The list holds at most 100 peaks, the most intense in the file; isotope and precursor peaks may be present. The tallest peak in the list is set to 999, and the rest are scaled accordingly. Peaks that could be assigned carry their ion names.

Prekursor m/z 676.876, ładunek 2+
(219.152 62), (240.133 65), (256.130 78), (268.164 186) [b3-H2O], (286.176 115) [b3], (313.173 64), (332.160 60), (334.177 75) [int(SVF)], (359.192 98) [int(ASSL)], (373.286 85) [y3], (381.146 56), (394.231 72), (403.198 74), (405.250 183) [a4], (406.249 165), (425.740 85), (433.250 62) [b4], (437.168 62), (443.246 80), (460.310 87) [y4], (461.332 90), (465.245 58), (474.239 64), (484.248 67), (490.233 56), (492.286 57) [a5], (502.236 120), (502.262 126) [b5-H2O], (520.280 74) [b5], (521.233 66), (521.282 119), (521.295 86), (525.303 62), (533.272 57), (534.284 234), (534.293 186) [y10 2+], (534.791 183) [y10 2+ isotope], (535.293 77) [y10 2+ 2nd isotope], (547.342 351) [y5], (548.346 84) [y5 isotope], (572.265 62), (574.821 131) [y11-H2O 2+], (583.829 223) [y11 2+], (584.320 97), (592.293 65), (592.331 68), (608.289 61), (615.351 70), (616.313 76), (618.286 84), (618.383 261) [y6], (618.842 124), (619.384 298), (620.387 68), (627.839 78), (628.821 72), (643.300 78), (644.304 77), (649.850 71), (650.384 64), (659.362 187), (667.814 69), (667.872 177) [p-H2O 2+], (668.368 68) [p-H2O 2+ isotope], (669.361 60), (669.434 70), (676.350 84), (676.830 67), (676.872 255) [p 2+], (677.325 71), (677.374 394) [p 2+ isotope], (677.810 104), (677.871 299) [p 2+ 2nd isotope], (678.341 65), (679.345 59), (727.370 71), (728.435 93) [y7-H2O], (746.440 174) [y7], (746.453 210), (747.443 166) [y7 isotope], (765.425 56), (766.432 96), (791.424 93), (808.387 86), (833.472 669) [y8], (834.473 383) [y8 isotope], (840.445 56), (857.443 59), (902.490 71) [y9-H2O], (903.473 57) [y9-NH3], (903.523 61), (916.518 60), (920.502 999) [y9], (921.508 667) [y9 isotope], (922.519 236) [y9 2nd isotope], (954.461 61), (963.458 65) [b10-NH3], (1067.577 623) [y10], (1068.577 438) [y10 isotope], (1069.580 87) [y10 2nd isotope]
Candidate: VSVFSSQASSLIK 0.99
Modified residues: none; Elemental formula: C60H101N15O20; Theoretical neutral mass: 1351.7347 Da; Explained intensity: 62%; Bonds covered: 9 of 12; Observed mass: 1351.737 Da; Residues the ladder does not order: V1-S2, L11-K13

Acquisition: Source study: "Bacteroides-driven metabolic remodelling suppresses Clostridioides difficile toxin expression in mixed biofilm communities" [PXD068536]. The sample was sourced from Phocaeicola dorei CL02T00C15. Conditions of this sample: strain: CL02T00C15; medium: SAB+ broth. The proteins underwent trypsin digestion. The instrument was timsTOF Pro.